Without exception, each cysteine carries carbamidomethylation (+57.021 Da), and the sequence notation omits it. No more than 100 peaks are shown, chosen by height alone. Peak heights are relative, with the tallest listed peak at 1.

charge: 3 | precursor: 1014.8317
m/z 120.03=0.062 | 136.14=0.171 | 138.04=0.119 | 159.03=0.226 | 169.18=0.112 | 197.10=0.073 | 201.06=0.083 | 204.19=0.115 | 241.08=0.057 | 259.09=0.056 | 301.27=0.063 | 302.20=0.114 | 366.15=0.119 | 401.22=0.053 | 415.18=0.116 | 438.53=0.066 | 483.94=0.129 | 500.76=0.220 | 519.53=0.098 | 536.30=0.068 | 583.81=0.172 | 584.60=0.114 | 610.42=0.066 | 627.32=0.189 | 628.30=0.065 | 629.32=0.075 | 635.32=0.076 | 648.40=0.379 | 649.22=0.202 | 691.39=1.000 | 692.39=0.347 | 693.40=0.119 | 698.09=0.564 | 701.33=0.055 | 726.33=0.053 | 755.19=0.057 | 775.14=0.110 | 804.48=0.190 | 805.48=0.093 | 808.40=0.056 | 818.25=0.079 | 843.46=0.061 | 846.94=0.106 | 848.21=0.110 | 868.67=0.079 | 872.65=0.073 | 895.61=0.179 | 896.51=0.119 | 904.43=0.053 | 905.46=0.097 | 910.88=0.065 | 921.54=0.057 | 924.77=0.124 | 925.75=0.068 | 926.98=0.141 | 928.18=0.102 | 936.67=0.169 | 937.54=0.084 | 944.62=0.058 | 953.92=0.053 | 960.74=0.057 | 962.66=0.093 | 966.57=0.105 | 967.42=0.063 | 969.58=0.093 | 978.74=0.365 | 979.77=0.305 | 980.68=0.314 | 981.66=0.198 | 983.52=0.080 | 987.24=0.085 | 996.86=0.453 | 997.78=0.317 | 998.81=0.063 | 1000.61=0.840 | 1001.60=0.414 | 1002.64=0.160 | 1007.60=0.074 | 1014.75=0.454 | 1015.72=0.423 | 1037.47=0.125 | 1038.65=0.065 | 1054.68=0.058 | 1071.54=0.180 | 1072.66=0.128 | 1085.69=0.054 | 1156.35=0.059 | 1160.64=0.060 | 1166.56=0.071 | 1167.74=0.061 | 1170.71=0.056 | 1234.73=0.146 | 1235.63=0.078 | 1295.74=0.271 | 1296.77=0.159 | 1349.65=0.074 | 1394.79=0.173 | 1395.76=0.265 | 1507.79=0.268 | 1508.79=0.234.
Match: RWEYFIAAEEVIWDYAPVIPANM[+15.9949]DK (0.99)
Chemical formula: C143H204N32O40S | Precursor error: +3.3 ppm | Matched intensity: 49% | Cleavages seen: 14 of 24 | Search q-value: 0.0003 | From protein: Coagulation factor V (F5, P12259) | Precursor neutral mass: 3041.473 Da | Order not shown by the fragments: R1-Y4, F5-I6, P17-V18, P20-K25
Interpreted peaks: y6 = 691.39, y7 = 804.48, y9 = 1000.61, y9++ = 500.76, y10 = 1071.54, y10++ = 536.30, y11 = 1234.73, y12 = 1349.65, b4 = 635.32, b6 = 895.61, b7 = 966.57, b7++ = 483.94, b8 = 1037.47, b8++ = 519.53, b9 = 1166.56, b9++ = 583.81, b10 = 1295.74, b10++ = 648.40, b11 = 1394.79, b11++ = 698.09, b12 = 1507.79, y9-NH3 = 983.52, y10-NH3 = 1054.68, imm(F) = 120.03, imm(Y) = 136.14, imm(W) = 159.03, y6 isotope = 692.39, y7 isotope = 805.48, b6 isotope = 896.51, b7 isotope = 967.42, y9 isotope = 1001.60, b8 isotope = 1038.65, y10 isotope = 1072.66, y11 isotope = 1235.63, b10 isotope = 1296.77, b12 isotope = 1508.79

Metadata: This sample is of Homo sapiens origin. Sample conditions: material: neuron-derived exosomes from blood plasma; clinical group: Parkinson disease; extract: L1CAM immunocapture, S-trap tryptic digest. Proteolysis was carried out with trypsin. Instrument: Orbitrap Fusion, HCD. Fragments were measured at unit resolution, so match them within 0.5 m/z.